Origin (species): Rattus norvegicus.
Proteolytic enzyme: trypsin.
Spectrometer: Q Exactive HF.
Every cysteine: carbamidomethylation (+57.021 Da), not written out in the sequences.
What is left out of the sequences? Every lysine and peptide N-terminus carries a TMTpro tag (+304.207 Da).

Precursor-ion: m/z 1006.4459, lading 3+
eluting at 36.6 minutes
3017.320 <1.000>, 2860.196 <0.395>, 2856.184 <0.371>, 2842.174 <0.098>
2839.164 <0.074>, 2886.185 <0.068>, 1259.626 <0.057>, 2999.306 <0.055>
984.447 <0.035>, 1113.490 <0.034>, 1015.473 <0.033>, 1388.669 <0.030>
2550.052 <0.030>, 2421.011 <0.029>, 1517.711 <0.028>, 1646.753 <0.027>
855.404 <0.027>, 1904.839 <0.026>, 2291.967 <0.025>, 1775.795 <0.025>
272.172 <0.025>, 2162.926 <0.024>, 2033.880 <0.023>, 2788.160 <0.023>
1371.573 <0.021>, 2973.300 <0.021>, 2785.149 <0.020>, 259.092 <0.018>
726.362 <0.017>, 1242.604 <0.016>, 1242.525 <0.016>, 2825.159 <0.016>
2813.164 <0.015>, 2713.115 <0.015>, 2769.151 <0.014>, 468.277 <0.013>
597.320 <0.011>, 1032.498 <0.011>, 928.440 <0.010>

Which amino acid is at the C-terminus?
Arginine, written R.

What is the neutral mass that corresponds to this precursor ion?
3016.316 Da, found by subtracting 1.00728 from the m/z and multiplying the difference by 3.

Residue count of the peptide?
It contains 22 residues.

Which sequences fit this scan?
YEEEEEEEEEEGGISTQQCRPR - 0.99

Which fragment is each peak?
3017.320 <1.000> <parent>, 2860.196 <0.395> <?>, 2856.184 <0.371> <?>, 2842.174 <0.098> <?>
2839.164 <0.074> <?>, 2886.185 <0.068> <?>, 1259.626 <0.057> <y_11>, 2999.306 <0.055> <?>
984.447 <0.035> <b_5>, 1113.490 <0.034> <b_6>, 1015.473 <0.033> <y_8-NH3>, 1388.669 <0.030> <y_12>
2550.052 <0.030> <y_21>, 2421.011 <0.029> <y_20>, 1517.711 <0.028> <y_13>, 1646.753 <0.027> <y_14>
855.404 <0.027> <b_4>, 1904.839 <0.026> <y_16>, 2291.967 <0.025> <y_19>, 1775.795 <0.025> <y_15>
272.172 <0.025> <y_2>, 2162.926 <0.024> <y_18>, 2033.880 <0.023> <y_17>, 2788.160 <0.023> <?>
1371.573 <0.021> <b_8>, 2973.300 <0.021> <?>, 2785.149 <0.020> <?>, 259.092 <0.018> <?>
726.362 <0.017> <b_3>, 1242.604 <0.016> <y_11-NH3>, 1242.525 <0.016> <b_7>, 2825.159 <0.016> <?>
2813.164 <0.015> <?>, 2713.115 <0.015> <?>, 2769.151 <0.014> <?>, 468.277 <0.013> <b_1>
597.320 <0.011> <b_2>, 1032.498 <0.011> <y_8>, 928.440 <0.010> <y_7-NH3>

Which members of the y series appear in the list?
y2, y8, y11, y12, y13, y14, y15, y16, y17, y18, y19, y20 and y21.

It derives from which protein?
Prickle planar cell polarity protein 2 (Prickle2, A0ABK0LLG8), residues 503 to 524.

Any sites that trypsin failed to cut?
Zero.

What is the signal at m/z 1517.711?
m/z: 1517.711 | Ion: y_13 | Description: the last 13 residues (EEGGISTQQCRPR), charge 1+